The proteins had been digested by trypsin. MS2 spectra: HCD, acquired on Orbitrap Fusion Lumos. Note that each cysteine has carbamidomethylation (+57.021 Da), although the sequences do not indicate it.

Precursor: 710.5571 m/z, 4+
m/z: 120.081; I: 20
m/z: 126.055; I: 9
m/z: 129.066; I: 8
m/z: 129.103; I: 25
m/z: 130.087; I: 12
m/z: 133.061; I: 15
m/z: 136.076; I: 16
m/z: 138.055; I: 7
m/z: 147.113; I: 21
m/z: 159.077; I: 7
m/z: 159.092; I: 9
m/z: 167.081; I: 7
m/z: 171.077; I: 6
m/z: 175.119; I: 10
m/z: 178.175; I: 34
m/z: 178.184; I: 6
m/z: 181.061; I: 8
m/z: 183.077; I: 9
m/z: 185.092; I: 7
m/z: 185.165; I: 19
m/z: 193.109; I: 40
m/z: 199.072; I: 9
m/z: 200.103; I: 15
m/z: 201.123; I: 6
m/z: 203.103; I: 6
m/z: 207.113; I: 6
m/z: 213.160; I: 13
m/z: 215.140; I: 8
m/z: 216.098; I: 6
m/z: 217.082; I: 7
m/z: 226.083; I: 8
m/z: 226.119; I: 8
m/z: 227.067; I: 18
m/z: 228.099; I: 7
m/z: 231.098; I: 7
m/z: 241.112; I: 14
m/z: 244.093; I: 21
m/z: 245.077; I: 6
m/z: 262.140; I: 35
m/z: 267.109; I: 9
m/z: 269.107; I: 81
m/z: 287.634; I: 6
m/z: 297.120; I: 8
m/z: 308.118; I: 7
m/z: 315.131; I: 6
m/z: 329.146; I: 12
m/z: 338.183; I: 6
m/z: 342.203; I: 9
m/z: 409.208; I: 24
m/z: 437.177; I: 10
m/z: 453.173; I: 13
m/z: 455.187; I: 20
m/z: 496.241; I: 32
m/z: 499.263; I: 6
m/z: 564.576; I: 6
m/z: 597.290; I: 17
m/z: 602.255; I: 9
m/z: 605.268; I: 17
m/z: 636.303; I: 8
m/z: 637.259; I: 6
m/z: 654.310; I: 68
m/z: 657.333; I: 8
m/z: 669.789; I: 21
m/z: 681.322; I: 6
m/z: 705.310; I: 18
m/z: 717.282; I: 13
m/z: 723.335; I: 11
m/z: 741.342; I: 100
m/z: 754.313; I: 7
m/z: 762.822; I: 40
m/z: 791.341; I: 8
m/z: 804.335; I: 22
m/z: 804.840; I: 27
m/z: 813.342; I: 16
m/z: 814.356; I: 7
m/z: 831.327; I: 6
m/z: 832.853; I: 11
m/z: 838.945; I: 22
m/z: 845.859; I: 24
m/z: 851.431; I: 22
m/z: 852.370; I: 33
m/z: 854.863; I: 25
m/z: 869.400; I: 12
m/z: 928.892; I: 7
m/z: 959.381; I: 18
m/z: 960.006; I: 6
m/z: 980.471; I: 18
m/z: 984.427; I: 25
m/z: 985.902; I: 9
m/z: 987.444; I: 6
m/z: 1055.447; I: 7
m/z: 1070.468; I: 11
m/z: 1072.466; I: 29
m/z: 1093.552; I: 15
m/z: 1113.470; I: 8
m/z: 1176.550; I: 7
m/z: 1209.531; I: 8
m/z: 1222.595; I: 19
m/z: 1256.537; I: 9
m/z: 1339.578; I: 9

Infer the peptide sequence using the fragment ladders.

Precursor neutral mass is 2838.199 Da (m/z 710.5571, charge state 4+).

Stepping through the y ions from the C-terminus, beginning from water plus a proton (19.018):
y1 147.113: +128.095 = K
y2 262.140: +115.027 = D
y3 409.208: +147.068 = F
y4 496.241: +87.033 = S
y5 597.290: +101.049 = T
y6 654.310: +57.020 = G
y7 741.342: +87.032 = S
y8 869.400: +128.058 = Q
y9 984.427: +115.027 = D
y10 1113.470: +129.043 = E
MH+ exceeds the last y ion by 1725.74, corresponding to unidentified residues

b-ion series, N-terminus onward, starting at 1.007 (a proton):
b2 269.107: +268.100 = a gap that could be H + M
b3 455.187: +186.080 = W
b4 602.255: +147.068 = F
b5 717.282: +115.027 = D
b6 831.327: +114.045 = N
b7 959.381: +128.054 = Q
b8 1072.466: +113.085 = L/I
b9 1209.531: +137.065 = H

Joining the ladders at b 1209.531 and y 1113.470: 517.21 = unidentified residues

Sequence with mass gaps: [268.100]WFDNQLH[517.21]EDQSGTSFDK. I and L are not distinguished.

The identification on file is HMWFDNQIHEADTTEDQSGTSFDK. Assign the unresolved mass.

268.100 Da is HM, whose residues add up to 268.099.
517.21 Da is EADTT, whose residues add up to 517.202.
Peptide mass: 2838.183 Da (calculated).

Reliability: 0.99
Annotated peaks: 120.081 [immonium F], 129.103 [y1-H2O], 130.087 [y1-NH3], 147.113 [y1], 159.077 [internal GT], 159.092 [immonium W], 185.092 [internal TT-H2O], 199.072 [internal DT-H2O], 203.103 [internal TT], 216.098 [internal QS], 217.082 [internal DT], 227.067 [internal ED-H2O], 228.099 [b3++], 231.098 [internal TE], 241.112 [a2], 244.093 [internal DQ], 245.077 [internal ED], 262.140 [y2], 267.109 [internal HE], 269.107 [b2], 409.208 [y3], 437.177 [b3-H2O], 453.173 [internal HEAD], 455.187 [b3], 496.241 [y4], 597.290 [y5], 602.255 [b4], 605.268 [b9++], 636.303 [y6-H2O], 654.310 [y6], 669.789 [b10++], 705.310 [b11++], 717.282 [b5], 723.335 [y7-H2O], 741.342 [y7], 754.313 [b12-NH3++], 762.822 [b12++], 804.335 [b13-H2O++], 804.840 [b13-H2O++ 13C], 813.342 [b13++], 831.327 [b6], 852.370 [y8-NH3], 854.863 [b14-H2O++], 869.400 [y8], 959.381 [b7], 984.427 [y9], 985.902 [b16++], 1055.447 [b8-NH3], 1072.466 [b8], 1113.470 [y10], 1209.531 [b9]